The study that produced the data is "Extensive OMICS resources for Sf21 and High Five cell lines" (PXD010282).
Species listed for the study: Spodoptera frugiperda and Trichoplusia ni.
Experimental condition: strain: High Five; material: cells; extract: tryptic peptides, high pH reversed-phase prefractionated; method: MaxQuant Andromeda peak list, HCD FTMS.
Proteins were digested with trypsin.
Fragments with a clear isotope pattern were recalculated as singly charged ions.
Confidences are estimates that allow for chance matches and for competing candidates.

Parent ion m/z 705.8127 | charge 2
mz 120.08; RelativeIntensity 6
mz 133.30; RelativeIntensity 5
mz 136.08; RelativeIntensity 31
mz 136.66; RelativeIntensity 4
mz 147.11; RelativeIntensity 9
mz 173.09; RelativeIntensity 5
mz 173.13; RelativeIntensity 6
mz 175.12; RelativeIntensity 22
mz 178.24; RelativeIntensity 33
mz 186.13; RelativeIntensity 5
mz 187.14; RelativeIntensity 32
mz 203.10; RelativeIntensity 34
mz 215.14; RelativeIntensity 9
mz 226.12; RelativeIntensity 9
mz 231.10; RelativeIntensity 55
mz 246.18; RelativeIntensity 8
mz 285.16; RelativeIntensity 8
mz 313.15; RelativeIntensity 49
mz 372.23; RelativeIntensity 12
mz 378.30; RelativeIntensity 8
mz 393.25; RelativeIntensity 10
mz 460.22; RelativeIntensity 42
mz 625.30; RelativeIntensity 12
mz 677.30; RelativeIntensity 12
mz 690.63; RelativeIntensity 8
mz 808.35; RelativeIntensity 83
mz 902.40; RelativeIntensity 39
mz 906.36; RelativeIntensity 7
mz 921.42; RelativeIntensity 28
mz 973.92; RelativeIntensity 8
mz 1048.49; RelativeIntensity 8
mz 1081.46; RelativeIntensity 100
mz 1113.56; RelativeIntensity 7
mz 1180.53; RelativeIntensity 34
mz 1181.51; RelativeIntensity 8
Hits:
1) TEVC(cam)IMNC(cam)VER (99%)
Modifications: carbamidomethylation on C4 and carbamidomethylation on C8
Formula: C55H95N17O20S3
Monoisotopic mass: 1409.6101 Da
Error: +0.5 ppm
Matched intensity: 49%
Cleavages seen: 6 of 10
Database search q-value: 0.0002
Organism: Spodoptera frugiperda
Observed mass: 1409.611 Da
Order not fixed by the main ion series: T1-E2, N7-E10
Labelled peaks:
mz 120.08; RelativeIntensity 6; ann n/a
mz 133.30; RelativeIntensity 5; ann n/a
mz 136.08; RelativeIntensity 31; ann n/a
mz 136.66; RelativeIntensity 4; ann n/a
mz 147.11; RelativeIntensity 9; ann n/a
mz 173.09; RelativeIntensity 5; ann n/a
mz 173.13; RelativeIntensity 6; ann n/a
mz 175.12; RelativeIntensity 22; ann y(1)
mz 178.24; RelativeIntensity 33; ann n/a
mz 186.13; RelativeIntensity 5; ann n/a
mz 187.14; RelativeIntensity 32; ann n/a
mz 203.10; RelativeIntensity 34; ann a(2)
mz 215.14; RelativeIntensity 9; ann n/a
mz 226.12; RelativeIntensity 9; ann n/a
mz 231.10; RelativeIntensity 55; ann b(2)
mz 246.18; RelativeIntensity 8; ann n/a
mz 285.16; RelativeIntensity 8; ann n/a
mz 313.15; RelativeIntensity 49; ann n/a
mz 372.23; RelativeIntensity 12; ann n/a
mz 378.30; RelativeIntensity 8; ann n/a
mz 393.25; RelativeIntensity 10; ann n/a
mz 460.22; RelativeIntensity 42; ann n/a
mz 625.30; RelativeIntensity 12; ann n/a
mz 677.30; RelativeIntensity 12; ann y(5)
mz 690.63; RelativeIntensity 8; ann n/a
mz 808.35; RelativeIntensity 83; ann y(6)
mz 902.40; RelativeIntensity 39; ann n/a
mz 906.36; RelativeIntensity 7; ann n/a
mz 921.42; RelativeIntensity 28; ann y(7)
mz 973.92; RelativeIntensity 8; ann n/a
mz 1048.49; RelativeIntensity 8; ann n/a
mz 1081.46; RelativeIntensity 100; ann y(8)
mz 1113.56; RelativeIntensity 7; ann n/a
mz 1180.53; RelativeIntensity 34; ann y(9)
mz 1181.51; RelativeIntensity 8; ann n/a